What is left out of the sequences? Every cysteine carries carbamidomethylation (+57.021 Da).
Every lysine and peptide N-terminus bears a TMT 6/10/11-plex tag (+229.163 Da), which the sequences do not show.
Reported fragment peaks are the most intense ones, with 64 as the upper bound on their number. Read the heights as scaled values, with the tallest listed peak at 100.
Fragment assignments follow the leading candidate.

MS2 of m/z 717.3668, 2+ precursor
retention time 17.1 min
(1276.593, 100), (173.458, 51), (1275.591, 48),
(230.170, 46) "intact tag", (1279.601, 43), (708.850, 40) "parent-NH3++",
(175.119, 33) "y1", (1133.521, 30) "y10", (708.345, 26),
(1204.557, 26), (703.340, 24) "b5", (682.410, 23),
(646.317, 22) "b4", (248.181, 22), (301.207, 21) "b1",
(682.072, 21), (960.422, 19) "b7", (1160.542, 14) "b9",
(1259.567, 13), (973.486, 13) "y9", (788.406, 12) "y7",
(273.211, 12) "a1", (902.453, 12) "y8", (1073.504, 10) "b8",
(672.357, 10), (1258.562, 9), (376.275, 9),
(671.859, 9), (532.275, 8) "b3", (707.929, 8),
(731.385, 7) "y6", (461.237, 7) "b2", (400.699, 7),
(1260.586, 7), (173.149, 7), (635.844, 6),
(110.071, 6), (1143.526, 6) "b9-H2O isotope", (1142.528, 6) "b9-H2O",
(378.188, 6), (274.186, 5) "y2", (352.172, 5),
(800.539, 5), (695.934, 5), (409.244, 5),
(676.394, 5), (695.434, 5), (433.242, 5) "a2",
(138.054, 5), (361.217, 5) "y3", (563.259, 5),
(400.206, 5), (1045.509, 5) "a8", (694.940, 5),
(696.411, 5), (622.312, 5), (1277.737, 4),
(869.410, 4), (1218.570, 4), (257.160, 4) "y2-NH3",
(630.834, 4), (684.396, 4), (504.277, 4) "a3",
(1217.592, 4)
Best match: ACANGPCLSVR
Chance of being right: 99%
Other possibilities: none in contention
Modifications: only the fixed ones; Elemental formula: C55[13C]4H101N18[15N]O18S2; Calculated mass: 1432.7118 Da; Precursor mass error: +5.1 ppm; Bonds covered: 9 of 10; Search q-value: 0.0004; Protein: von Willebrand factor A domain-containing protein 5B2 (VWA5B2, Q8N398); Position in protein: 22-32; Protein's organism: Homo sapiens; Order not fixed by the main ion series: P6-C7

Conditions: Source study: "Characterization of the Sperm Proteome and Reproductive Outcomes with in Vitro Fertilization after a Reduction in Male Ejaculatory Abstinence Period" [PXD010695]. Sample: Homo sapiens. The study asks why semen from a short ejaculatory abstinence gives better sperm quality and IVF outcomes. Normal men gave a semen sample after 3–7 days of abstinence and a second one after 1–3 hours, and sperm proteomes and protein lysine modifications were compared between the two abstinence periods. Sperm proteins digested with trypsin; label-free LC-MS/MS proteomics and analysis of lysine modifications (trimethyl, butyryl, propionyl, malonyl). Sample conditions: material: sperm from semen; clinical group: normal. Proteins were subjected to digestion with trypsin. Precursors were fragmented using HCD; instrument: Orbitrap Fusion.